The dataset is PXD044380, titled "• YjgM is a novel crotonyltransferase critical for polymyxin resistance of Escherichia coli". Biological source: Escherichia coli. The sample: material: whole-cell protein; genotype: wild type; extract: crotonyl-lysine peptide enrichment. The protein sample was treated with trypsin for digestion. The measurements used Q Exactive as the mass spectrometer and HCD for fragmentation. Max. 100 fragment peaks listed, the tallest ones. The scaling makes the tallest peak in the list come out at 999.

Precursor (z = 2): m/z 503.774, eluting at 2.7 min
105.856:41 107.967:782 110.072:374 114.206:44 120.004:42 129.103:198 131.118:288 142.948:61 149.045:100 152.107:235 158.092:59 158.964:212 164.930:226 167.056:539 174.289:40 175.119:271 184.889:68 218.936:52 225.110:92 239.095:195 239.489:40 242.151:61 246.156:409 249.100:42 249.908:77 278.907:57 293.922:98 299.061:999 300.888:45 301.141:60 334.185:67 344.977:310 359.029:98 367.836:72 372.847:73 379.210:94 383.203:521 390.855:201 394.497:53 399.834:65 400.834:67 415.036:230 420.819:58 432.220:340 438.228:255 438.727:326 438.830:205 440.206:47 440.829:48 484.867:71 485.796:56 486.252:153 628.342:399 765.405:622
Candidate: LQHK[Crotonyl]GEAR
P(correct): 0.99
Runners-up: none found
Explained intensity: 33%; Bond coverage: 5 of 7; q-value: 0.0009; Protein's organism: Escherichia coli; Measured neutral mass: 1005.533 Da
Matched peaks: 175.119 = y1 | 246.156 = y2 | 432.220 = y4 | 628.342 = y5 | 765.405 = y6 | 383.203 = y6^2 | 242.151 = b2 | 379.210 = b3 | 158.092 = y1-NH3 | 438.228 = y7-H2O^2 | 110.072 = H immonium